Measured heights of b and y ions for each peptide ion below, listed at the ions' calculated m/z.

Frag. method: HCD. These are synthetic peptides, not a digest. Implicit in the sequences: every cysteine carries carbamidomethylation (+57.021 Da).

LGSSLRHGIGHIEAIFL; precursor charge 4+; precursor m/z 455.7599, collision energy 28
132.102 / 3354 y1
171.113 / 308 b2
251.145 / 101 b7^3
279.170 / 796 y2
376.214 / 104 b7^2
410.235 / 114 b12^3
453.249 / 2834 b13^3
476.928 / 4011 b14^3
489.778 / 81 b10^2
514.623 / 128 b15^3
535.306 / 58 y10^2
558.307 / 3608 b11^2
614.362 / 141 b6
614.849 / 1127 b12^2
679.370 / 4677 b13^2
714.889 / 9999 b14^2
751.421 / 136 b7
771.431 / 1633 b15^2
808.442 / 75 b8
921.526 / 156 b9
978.548 / 180 b10
1115.607 / 178 b11

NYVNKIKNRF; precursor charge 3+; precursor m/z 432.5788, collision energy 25
166.086 / 788 y1
278.114 / 740 b2
282.666 / 270 y4^2
322.187 / 150 y2
339.208 / 268 y5^2
377.182 / 319 b3
403.256 / 521 y6^2
436.230 / 929 y3
460.277 / 3523 y7^2
509.811 / 9613 y8^2
564.325 / 1459 y4
591.343 / 9999 y9^2
677.409 / 779 y5
805.504 / 211 y6
919.547 / 146 y7

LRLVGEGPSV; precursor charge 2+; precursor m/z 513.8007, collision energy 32
118.086 / 1603 y1
205.118 / 651 y2
270.187 / 678 b5^2
270.192 / 678 b2
302.171 / 1963 y3
359.193 / 990 y4
363.219 / 305 b7^2
383.277 / 468 b3
455.261 / 501 b9^2
482.345 / 1782 b4
539.366 / 969 b5
545.257 / 199 y6
668.409 / 4099 b6
725.430 / 9999 b7
909.515 / 2180 b9
913.510 / 247 y9

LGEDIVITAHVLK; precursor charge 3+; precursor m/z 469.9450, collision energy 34
147.113 / 1850 y1
171.113 / 3303 b2
248.666 / 447 y4^2
260.197 / 1204 y2
284.184 / 231 y5^2
300.155 / 965 b3
334.708 / 619 y6^2
359.265 / 1565 y3
391.250 / 700 y7^2
415.182 / 5927 b4
440.784 / 476 y8^2
496.324 / 3098 y4
497.326 / 639 y9^2
528.266 / 1487 b5
554.840 / 129 y10^2
567.361 / 3181 y5
619.361 / 52 y11^2
627.335 / 768 b6
631.361 / 163 b12^2
647.872 / 180 y12^2
668.409 / 9999 y6
781.493 / 9882 y7
880.561 / 6137 y8
993.646 / 591 y9
1108.672 / 702 y10